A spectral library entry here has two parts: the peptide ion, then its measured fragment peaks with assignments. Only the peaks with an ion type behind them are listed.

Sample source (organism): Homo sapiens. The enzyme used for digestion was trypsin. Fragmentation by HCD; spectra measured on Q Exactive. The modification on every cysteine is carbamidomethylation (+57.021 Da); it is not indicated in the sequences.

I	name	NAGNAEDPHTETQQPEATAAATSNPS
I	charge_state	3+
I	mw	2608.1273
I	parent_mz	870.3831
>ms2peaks
203.103 100 (y2);
186.088 13 (b2);
158.093 12 (a2);
1493.631 12 (b14);
298.140 7 (internal PEA);
937.403 6 (b18-18(2+));
672.260 5 (b7);
428.189 5 (b5);
317.146 5 (y3);
747.318 5 (b14(2+));
227.103 5 (internal PE);
896.398 5 (b17(2+) 13C);
357.151 4 (b4);
1365.570 4 (b13);
972.919 4 (b19-18(2+));
1017.447 4 (b20(2+));
541.265 4 (internal PEATAA);
243.109 3 (b3);
185.092 3 (y2-18);
1476.613 3 (b14-17);
244.131 3 (internal ATA);
299.138 3 (y3-18);
399.188 3 (internal PEAT);
101.071 3 (immonium Q);
895.889 3 (b17(2+));
981.927 3 (b19(2+));
173.092 3 (internal AT);
1008.941 3 (b20-17(2+));
946.411 3 (b18(2+));
300.118 2 (y3-17);
1137.473 2 (b11 13C);
411.164 2 (b5-17);
694.319 2 (internal PHTETQ);
860.369 2 (b16(2+));
315.168 2 (internal ATAA);
738.806 2 (b14-17(2+));
1008.434 2 (b20-18(2+));
1136.464 2 (b11);
1044.451 2 (b21-17(2+));
683.294 2 (b13(2+));
303.131 2 (internal TSN);
226.119 2 (internal QP);
655.226 2 (b7-17);
212.103 2 (internal NP);
143.082 2 (internal AA);
1237.515 2 (b12);
1116.514 2 (y12);
557.230 2 (b6);
887.378 2 (b17-17(2+));
540.204 1 (b6-17);
1052.973 1 (b21(2+));
374.167 1 (internal ATSN);
340.123 1 (b4-17);
199.108 1 (internal PE-28);
239.114 1 (internal HT);
202.083 1 (internal SN);
1719.735 1 (b16)
//
Match confidence: 99%

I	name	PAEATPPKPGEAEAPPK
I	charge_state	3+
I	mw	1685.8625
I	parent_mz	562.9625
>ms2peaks
609.332 100 (y12(2+));
341.220 74 (y3);
323.209 70 (y3-18);
895.454 68 (y9);
141.103 66 (a2);
169.098 64 (b2);
129.103 42 (y1-18);
448.231 39 (y9(2+));
226.155 37 (y2-18);
298.140 35 (b3);
470.225 31 (b5);
877.444 30 (y9-18);
795.414 24 (y16(2+));
244.166 24 (y2);
412.257 22 (y4);
452.215 22 (b5-18);
759.896 21 (y15(2+));
369.178 19 (b4);
1120.600 16 (y11);
798.398 15 (y8);
201.087 13 (internal AE);
659.854 12 (y13(2+));
1217.655 11 (y12);
567.278 11 (b6);
270.145 9 (a3);
355.162 7 (internal PGEA);
155.082 7 (internal PG);
173.093 7 (internal AT);
695.375 6 (y14(2+));
272.125 6 (internal AEA);
199.108 6 (internal TP);
612.338 6 (y6);
147.113 6 (y1);
638.321 6 (b13(2+));
780.393 5 (y8-18);
560.804 5 (y11(2+));
171.113 5 (y3(2+));
1023.550 5 (y10);
102.055 5 (immonium E);
673.841 5 (b14(2+));
541.295 5 (y5);
741.385 4 (y7);
442.229 4 (a5);
750.890 4 (y15-18(2+));
686.366 4 (y14-18(2+));
195.113 3 (internal PP);
439.229 3 (y9-18(2+))
//
Match confidence: 99%

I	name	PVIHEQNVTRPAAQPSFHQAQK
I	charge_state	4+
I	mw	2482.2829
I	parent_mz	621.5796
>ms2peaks
110.072 100 (immonium H);
169.134 85 (a2);
197.129 79 (b2);
725.366 55 (y19(3+));
129.103 52 (y1-18);
101.071 51 (immonium Q);
120.081 48 (immonium F);
942.481 48 (y8);
771.414 46 (b14(2+));
707.383 42 (b13(2+));
147.113 35 (y1);
173.129 28 (internal VT-28);
471.745 28 (y8(2+));
763.397 25 (y20(3+) 13C);
611.327 25 (y5);
251.151 24 (internal IH);
130.086 23 (y1-17);
617.323 21 (prec-17(4+));
201.124 20 (internal VT);
758.398 20 (y6);
1019.018 17 (y18(2+));
474.271 15 (y4);
310.212 13 (b3);
267.109 13 (internal HE);
617.576 13 (prec-17(4+) 13C);
890.471 13 (y16(2+));
954.496 13 (y17(2+));
346.210 12 (y3);
845.427 12 (y7);
763.063 12 (y20(3+));
183.114 11 (internal VT-18);
833.447 10 (y15(2+));
713.374 10 (b19(3+));
306.167 10 (y5(2+));
576.313 10 (b5);
671.876 9 (b12(2+));
447.271 9 (b4);
783.913 9 (y14(2+));
240.136 9 (internal PAA);
587.824 9 (b10(2+));
457.247 8 (y4-17);
102.056 8 (immonium E);
379.704 8 (y6(2+));
226.121 8 (internal QP)
//
Match confidence: 99%